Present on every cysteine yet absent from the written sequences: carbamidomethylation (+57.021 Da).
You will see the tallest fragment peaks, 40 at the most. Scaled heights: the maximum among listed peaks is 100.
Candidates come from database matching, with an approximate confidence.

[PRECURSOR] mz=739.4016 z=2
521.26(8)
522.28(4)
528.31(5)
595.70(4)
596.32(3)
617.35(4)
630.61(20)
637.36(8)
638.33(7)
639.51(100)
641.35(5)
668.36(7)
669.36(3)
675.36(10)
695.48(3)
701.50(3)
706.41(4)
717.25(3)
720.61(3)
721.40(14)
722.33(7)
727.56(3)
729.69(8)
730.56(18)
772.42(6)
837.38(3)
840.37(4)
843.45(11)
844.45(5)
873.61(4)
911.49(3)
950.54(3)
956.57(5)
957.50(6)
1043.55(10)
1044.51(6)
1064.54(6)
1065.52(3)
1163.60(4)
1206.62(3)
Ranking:
  SLPHSLAMIQQPR	99%
PTMs: none | Chemical formula: C64H108N20O18S | Calculated mass: 1476.7871 Da | Error: +1.0 ppm | Share of listed intensity explained: 63% | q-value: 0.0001
Interpreted peaks:
521.26(8) [unassigned]
522.28(4) [unassigned]
528.31(5) [y4]
595.70(4) [unassigned]
596.32(3) [unassigned]
617.35(4) [b6-H2O]
630.61(20) [y11-H2O(2+)]
637.36(8) [unassigned]
638.33(7) [unassigned]
639.51(100) [y11(2+)]
641.35(5) [y5]
668.36(7) [unassigned]
669.36(3) [unassigned]
675.36(10) [unassigned]
695.48(3) [unassigned]
701.50(3) [unassigned]
706.41(4) [b7]
717.25(3) [unassigned]
720.61(3) [unassigned]
721.40(14) [unassigned]
722.33(7) [unassigned]
727.56(3) [unassigned]
729.69(8) [unassigned]
730.56(18) [precursor-H2O(2+)]
772.42(6) [y6]
837.38(3) [b8]
840.37(4) [unassigned]
843.45(11) [y7]
844.45(5) [y7 iso1]
873.61(4) [unassigned]
911.49(3) [unassigned]
950.54(3) [b9]
956.57(5) [y8]
957.50(6) [unassigned]
1043.55(10) [y9]
1044.51(6) [y9 iso1]
1064.54(6) [unassigned]
1065.52(3) [unassigned]
1163.60(4) [y10-NH3]
1206.62(3) [b11]

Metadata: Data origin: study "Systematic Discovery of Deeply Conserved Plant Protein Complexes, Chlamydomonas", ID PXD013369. Sample organism: Chlamydomonas reinhardtii. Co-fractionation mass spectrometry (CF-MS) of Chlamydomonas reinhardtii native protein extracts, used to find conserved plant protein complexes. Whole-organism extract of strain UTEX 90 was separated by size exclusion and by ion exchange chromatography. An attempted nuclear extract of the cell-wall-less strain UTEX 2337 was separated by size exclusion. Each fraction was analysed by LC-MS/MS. Proteins were subjected to digestion with trypsin. Fragmentation method: CID. The fragment scans are low resolution (about ±0.5 m/z).